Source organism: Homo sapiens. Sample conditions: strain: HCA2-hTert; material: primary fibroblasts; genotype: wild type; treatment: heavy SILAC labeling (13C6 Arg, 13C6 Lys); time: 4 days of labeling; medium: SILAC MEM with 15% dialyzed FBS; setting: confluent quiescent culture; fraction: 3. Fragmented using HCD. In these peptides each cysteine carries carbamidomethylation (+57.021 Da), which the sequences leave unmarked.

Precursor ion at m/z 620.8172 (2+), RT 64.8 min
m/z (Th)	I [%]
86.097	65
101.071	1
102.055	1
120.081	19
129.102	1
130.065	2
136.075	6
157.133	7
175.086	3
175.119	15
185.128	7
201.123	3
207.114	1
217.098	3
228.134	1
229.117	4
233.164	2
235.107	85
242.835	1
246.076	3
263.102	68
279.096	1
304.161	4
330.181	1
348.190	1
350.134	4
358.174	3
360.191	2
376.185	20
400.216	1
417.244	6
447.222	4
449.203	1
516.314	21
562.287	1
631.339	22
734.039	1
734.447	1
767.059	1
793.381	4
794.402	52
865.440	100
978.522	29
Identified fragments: 175.119 -> y1; 304.161 -> y2; 417.244 -> y3; 516.314 -> y4; 631.339 -> y5; 794.402 -> y6; 865.440 -> y7; 978.522 -> y8; 263.102 -> b2; 376.185 -> b3; 447.222 -> b4; 400.216 -> y3-17; 358.174 -> b3-18; 235.107 -> a2; 348.190 -> a3; 157.133 -> internal IA-28; 185.128 -> internal IA; 279.096 -> internal YD; 350.134 -> internal AYD; 449.203 -> internal AYDV; 86.097 -> imm(L/I); 102.055 -> imm(E); 120.081 -> imm(F); 136.075 -> imm(Y)
Interpretation: DFIAYDVLER - very strong, 99%
Formula: C57H85N13O18; Monoisotopic mass: 1239.6136 Da; Stretches of unproven order: D1-F2